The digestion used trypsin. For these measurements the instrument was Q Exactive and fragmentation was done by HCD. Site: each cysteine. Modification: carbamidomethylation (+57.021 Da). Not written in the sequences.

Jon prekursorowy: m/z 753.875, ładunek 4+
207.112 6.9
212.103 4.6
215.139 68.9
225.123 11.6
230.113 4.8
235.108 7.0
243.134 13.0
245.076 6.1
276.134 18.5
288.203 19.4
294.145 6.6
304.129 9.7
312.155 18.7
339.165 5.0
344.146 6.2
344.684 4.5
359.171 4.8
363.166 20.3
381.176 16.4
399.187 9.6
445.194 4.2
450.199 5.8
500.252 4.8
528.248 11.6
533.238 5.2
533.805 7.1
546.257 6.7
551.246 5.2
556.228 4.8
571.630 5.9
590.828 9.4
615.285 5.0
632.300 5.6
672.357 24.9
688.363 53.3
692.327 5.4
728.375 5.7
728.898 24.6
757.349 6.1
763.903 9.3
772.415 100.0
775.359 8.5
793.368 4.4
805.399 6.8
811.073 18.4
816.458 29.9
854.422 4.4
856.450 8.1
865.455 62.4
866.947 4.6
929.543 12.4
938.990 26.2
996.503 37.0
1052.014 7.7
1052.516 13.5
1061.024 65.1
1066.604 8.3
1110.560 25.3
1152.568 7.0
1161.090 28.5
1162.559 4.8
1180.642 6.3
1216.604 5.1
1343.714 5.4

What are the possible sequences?
EISSFQTVEDFWSLYNHIKPSSELR
Est. probability: 99%
Competing matches: -

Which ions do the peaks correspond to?
* 288.203 = y2
* 688.363 = y6
* 344.684 = y6^2
* 816.458 = y7
* 929.543 = y8
* 1066.604 = y9
* 533.805 = y9^2
* 1180.642 = y10
* 590.828 = y10^2
* 1343.714 = y11
* 672.357 = y11^2
* 728.898 = y12^2
* 772.415 = y13^2
* 865.455 = y14^2
* 938.990 = y15^2
* 996.503 = y16^2
* 1061.024 = y17^2
* 1110.560 = y18^2
* 1161.090 = y19^2
* 243.134 = b2
* 692.327 = b6
* 793.368 = b7
* 763.903 = y13-NH3^2
* 856.450 = y14-H2O^2
* 1052.014 = y17-H2O^2
* 1052.516 = y17-NH3^2
* 1152.568 = y19-NH3^2
* 1216.604 = y20-NH3^2
* 225.123 = b2-H2O
* 312.155 = b3-H2O
* 399.187 = b4-H2O
* 546.257 = b5-H2O
* 775.359 = b7-H2O
* 215.139 = a2
* 207.112 = internal-SF-CO
* 212.103 = internal-QT-H2O
* 230.113 = internal-QT
* 235.108 = internal-SF
* 245.076 = internal-ED
* 276.134 = internal-FQ
* 344.146 = internal-VED
* 363.166 = internal-SFQ
* 445.194 = internal-TVED
* 450.199 = internal-SSFQ

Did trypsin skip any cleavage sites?
No missed cleavages.

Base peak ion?
Peak m/z 772.415 -> y13^2: the last 13 residues (SLYNHIKPSSELR), charge 2+.

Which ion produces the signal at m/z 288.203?
Assignment for m/z 288.203: y2, i.e. the last 2 residues (LR), charge 1+.